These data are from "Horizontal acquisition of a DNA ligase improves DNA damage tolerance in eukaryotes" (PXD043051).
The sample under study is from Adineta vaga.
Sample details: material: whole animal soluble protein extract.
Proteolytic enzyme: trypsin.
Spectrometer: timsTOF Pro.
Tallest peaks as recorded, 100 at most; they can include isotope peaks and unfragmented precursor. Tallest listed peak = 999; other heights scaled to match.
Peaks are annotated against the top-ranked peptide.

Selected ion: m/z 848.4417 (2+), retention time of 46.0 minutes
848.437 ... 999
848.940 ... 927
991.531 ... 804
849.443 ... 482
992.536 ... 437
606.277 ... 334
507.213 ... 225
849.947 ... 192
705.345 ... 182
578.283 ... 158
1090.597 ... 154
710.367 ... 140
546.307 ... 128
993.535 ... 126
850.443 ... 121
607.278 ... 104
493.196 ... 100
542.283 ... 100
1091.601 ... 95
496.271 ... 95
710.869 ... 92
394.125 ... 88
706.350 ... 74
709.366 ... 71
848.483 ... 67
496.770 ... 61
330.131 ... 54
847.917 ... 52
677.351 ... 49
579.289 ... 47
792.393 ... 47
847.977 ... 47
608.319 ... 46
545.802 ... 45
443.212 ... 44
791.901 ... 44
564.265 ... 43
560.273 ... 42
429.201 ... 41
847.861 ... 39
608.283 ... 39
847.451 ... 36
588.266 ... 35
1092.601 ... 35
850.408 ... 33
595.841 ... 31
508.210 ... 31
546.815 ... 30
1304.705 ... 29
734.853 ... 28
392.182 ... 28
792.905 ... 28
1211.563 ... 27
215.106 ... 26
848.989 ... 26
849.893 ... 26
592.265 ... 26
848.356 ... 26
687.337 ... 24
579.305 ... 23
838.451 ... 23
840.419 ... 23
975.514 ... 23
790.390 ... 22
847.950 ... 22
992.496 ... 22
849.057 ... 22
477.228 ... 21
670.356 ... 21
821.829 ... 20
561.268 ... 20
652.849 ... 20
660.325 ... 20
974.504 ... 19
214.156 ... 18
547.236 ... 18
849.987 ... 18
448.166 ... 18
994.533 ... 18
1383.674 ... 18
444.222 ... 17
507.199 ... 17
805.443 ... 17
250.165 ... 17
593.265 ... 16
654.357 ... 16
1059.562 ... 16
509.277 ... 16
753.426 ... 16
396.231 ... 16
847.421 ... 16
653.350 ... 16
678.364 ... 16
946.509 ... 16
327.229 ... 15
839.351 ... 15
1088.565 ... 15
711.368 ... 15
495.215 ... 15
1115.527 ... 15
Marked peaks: 330.131 is internal DDV, 392.182 is b3+, 394.125 is internal YDD, 429.201 is internal DDVV, 493.196 is internal YDDV, 496.271 is y8++, 496.770 is y8++ M+1, 507.213 is b4+, 545.802 is y9++, 578.283 is a5+, 579.289 is a5+ M+1, 588.266 is b5-H2O+, 606.277 is b5+, 607.278 is b5+ M+1, 608.283 is b5+ M+2, 608.319 is y5+, 652.849 is y11++, 653.350 is y11++ M+1, 670.356 is internal PK(+57.02)TTAN, 677.351 is a6+, 687.337 is b6-H2O+, 705.345 is b6+, 706.350 is b6+ M+1, 709.366 is y6+, 710.367 is y12++, 710.869 is y12++ M+1, 711.368 is y12++ M+2, 791.901 is y13++, 848.437 is precursor++, 848.940 is precursor++ M+1, 849.443 is precursor++ M+2, 849.947 is precursor++ M+3, 974.504 is y8-NH3+, 991.531 is y8+, 992.536 is y8+ M+1, 993.535 is y8+ M+2, 994.533 is y8+ M+3, 1088.565 is b9+, 1090.597 is y9+, 1091.601 is y9+ M+1, 1092.601 is y9+ M+2, 1304.705 is y11+
Best hit: LYDDVVPK(+57.02)TTANFR (90%)
Modified residues: carbamidomethylation on K8
Elemental formula: C76H118N20O24
Precursor error: +3.6 ppm
Matched intensity: 79%
Bond coverage: 8 of 13
Order not fixed by the main ion series: P7-K8, T10-R14